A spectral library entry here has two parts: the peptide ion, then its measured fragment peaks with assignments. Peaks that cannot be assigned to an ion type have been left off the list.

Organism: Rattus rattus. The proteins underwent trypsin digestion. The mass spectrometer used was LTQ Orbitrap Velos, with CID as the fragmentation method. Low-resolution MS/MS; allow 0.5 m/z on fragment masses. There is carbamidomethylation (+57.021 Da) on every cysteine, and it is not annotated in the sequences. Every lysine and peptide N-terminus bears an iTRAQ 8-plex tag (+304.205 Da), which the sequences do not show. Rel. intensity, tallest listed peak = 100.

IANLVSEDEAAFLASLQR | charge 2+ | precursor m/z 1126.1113
390.4;15 <a1>
418.3;40 <b1>
419.4;9 <b1 iso1>
489.4;13 <b2>
575.4;12 <a3>
603.3;49 <b3>
688.4;19 <a4>
716.5;45 <b4>
717.5;22 <b4 iso1>
798.7;6 <b5-NH3>
815.6;72 <b5>
816.6;27 <b5 iso1>
834.6;23 <y7>
835.6;13 <y7 iso1>
884.7;10 <b6-H2O>
902.7;6 <b6>
905.6;11 <y8>
906.6;7 <y8 iso1>
976.6;29 <y9>
977.7;23 <y9 iso1>
1014.7;5 <b7-NH3>
1087.6;7 <y10-H2O>
1129.7;10 <b8-NH3>
1146.7;12 <b8>
1147.8;9 <b8 iso1>
1220.7;56 <y11>
1221.7;24 <y11 iso1>
1275.6;17 <b9>
1331.8;9 <y12-H2O>
1332.7;12 <y12-NH3>
1346.8;8 <b10>
1349.7;19 <y12>
1350.6;8 <y12 iso1>
1400.8;14 <b11-NH3>
1417.9;15 <b11>
1436.7;100 <y13>
1437.7;78 <y13 iso1>
1535.8;33 <y14>
1564.9;24 <b12>
1565.8;11 <b12 iso1>
1748.8;8 <b14>
1763.1;17 <y16>
1818.1;8 <b15-H2O>
1834.1;31 <y17>
Certainty: confident, 99%